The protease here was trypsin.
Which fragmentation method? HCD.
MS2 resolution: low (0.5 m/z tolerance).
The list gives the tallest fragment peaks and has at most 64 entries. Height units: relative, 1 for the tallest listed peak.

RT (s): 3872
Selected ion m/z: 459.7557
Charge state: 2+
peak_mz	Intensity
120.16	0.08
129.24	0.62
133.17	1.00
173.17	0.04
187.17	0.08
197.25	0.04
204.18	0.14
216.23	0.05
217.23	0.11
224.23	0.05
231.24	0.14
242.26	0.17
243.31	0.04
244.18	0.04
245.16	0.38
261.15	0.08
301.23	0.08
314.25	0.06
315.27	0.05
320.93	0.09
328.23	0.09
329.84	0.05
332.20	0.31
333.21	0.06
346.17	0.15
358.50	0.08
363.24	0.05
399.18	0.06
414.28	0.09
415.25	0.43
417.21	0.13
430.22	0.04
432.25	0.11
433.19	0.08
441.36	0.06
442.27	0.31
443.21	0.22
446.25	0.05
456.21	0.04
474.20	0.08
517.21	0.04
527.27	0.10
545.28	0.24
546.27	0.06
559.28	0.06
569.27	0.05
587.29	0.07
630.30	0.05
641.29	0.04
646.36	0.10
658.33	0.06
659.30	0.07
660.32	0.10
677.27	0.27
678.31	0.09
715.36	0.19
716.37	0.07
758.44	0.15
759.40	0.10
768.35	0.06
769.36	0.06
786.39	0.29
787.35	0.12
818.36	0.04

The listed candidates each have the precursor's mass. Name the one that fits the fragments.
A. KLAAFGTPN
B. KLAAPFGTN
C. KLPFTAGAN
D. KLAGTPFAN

C; KLPFTAGAN.

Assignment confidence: secure, 99%
Matched peaks:
133.17: y(1)
332.20: y(4)
786.39: b(8)
677.27: y(7)
715.36: b(7)
242.26: b(2)
204.18: y(2)
787.35: b(8) M+1
660.32: y(7)-NH3
678.31: y(7) M+1
120.16: imm F
261.15: y(3)
187.17: y(2)-NH3
716.37: b(7) M+1
659.30: y(7)-H2O
587.29: b(5)
658.33: b(6)
768.35: b(8)-H2O
224.23: b(2)-H2O
569.27: b(5)-H2O
244.18: y(3)-NH3